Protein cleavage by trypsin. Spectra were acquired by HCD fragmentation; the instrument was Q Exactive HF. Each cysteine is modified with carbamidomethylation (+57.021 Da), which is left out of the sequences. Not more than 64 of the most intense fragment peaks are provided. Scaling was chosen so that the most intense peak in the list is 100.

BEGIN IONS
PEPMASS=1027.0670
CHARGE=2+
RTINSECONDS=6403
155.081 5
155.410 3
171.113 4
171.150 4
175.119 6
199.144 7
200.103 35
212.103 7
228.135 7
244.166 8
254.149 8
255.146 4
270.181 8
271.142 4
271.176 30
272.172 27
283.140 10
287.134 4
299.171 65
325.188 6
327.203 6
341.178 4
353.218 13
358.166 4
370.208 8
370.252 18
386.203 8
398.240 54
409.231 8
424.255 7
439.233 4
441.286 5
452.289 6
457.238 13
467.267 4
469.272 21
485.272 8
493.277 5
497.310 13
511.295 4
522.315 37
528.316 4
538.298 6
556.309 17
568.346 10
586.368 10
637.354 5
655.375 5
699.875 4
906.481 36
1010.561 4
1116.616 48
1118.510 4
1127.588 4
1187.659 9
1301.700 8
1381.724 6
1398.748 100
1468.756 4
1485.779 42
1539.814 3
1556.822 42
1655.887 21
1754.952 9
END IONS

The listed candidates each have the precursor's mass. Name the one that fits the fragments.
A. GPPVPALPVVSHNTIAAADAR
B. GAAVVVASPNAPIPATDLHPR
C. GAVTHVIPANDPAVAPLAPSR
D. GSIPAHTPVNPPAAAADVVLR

Candidate B. Matched b and y ions stand at 2 for A, 20 for B, 2 for C and 2 for D.

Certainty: 0.99
Matched peaks: 171.11 (internal AV), 171.15 (internal VV-CO), 175.12 (y1), 199.14 (internal VV), 200.10 (b3), 212.10 (internal PN), 255.15 (y2-NH3), 270.18 (internal AVV), 271.18 (a4), 272.17 (y2), 283.14 (internal PNA), 299.17 (b4), 398.24 (b5), 409.23 (y3), 493.28 (internal PNAPI), 497.31 (b6), 522.32 (y4), 568.35 (b7), 655.38 (b8), 699.88 (y13++), 906.48 (y8), 1116.62 (y10), 1187.66 (y11), 1301.70 (y12), 1381.72 (y13-NH3), 1398.75 (y13), 1468.76 (y14-NH3), 1485.78 (y14), 1556.82 (y15), 1655.89 (y16), 1754.95 (y17)